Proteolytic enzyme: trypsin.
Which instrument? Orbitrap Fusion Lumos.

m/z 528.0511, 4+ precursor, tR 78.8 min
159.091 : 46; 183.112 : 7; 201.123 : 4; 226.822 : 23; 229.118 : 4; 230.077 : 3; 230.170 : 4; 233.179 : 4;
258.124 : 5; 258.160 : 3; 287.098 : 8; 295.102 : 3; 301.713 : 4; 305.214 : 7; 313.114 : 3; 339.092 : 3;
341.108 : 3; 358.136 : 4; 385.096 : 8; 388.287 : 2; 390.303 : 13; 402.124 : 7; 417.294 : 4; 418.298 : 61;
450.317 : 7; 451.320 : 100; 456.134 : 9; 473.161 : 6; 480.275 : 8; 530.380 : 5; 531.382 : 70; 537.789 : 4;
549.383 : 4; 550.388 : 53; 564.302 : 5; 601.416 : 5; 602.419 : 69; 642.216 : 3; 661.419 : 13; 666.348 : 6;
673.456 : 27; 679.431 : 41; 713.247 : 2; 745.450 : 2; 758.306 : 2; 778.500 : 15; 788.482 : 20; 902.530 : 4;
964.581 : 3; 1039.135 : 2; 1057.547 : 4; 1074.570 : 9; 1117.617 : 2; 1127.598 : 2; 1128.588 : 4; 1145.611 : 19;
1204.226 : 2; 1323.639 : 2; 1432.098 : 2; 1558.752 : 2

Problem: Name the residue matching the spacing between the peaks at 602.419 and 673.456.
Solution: Gap 71.037: alanine (A), residue mass 71.037.

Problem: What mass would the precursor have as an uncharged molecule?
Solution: Subtract 1.00728 from the m/z and multiply the result by 4: 2108.175 Da.

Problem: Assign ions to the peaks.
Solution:
451.32	y(1)
550.39	y(2)
679.43	y(3)
778.50	y(4)
964.58	y(5)
418.30	b(1)
531.38	b(2)
602.42	b(3)
673.46	b(4)
788.48	b(5)
902.53	b(6)
1074.57	b(8)
1145.61	b(9)
661.42	y(3)-H2O
1057.55	b(8)-NH3
1127.60	b(9)-H2O
1128.59	b(9)-NH3
390.30	a(1)
1117.62	a(9)
201.12	VE-CO internal
229.12	VE internal
230.08	DN internal
258.12	AW internal
287.10	DNG internal
358.14	ADNG internal
402.12	DNGD internal
159.09	imm W
305.21	tag ion

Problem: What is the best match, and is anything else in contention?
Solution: (+304.21)-IIAADNGDAWVEVK(+304.21) (near certain, 99%)

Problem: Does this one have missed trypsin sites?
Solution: Zero.

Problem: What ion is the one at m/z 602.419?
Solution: The peak at m/z 602.419 comes from b(3), that is, the first 3 residues (IIA), charge 1+.

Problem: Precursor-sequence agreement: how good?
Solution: Theory gives m/z 528.0514; the error is then -0.5 ppm.